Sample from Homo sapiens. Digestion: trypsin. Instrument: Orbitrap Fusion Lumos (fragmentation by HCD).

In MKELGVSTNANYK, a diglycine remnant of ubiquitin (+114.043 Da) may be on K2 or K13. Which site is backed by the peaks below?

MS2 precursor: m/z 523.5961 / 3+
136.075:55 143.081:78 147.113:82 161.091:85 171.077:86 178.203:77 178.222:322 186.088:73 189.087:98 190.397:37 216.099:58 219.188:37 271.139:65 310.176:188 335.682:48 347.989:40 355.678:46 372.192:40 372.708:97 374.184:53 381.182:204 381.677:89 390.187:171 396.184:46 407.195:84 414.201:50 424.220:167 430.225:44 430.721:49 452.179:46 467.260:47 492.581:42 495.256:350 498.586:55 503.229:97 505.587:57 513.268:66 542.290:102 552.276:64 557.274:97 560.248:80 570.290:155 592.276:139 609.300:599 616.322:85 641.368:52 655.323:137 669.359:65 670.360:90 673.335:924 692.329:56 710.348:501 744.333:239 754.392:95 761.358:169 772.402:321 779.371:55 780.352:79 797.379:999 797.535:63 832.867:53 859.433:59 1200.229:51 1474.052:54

What is seen for b5 at 673.335, y6 at 710.348 and y7 at 797.379 fits K2 and does not fit K13. The modification lies on K2, hence MK(gg)ELGVSTNANYK.

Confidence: 99%
Labelled peaks: {"y1": 147.113, "y2": 310.176, "y3": 424.220, "y4": 495.256, "y5": 609.300, "y6": 710.348, "y6^2": 355.678, "y7": 797.379, "b2": 374.184, "b3": 503.229, "b5": 673.335, "b6": 772.402, "b7": 859.433, "b7^2": 430.225, "y3-17": 407.195, "y5-17": 592.276, "y7-18": 779.371, "y7-17": 780.352, "y7-18^2": 390.187, "b5-18": 655.323, "b6-18": 754.392, "int. ST-28": 161.091, "int. ST-18": 171.077, "int. NA": 186.088, "int. ST": 189.087, "int. TN": 216.099, "int. K(gg)ELG": 542.290, "Imm-Y": 136.075}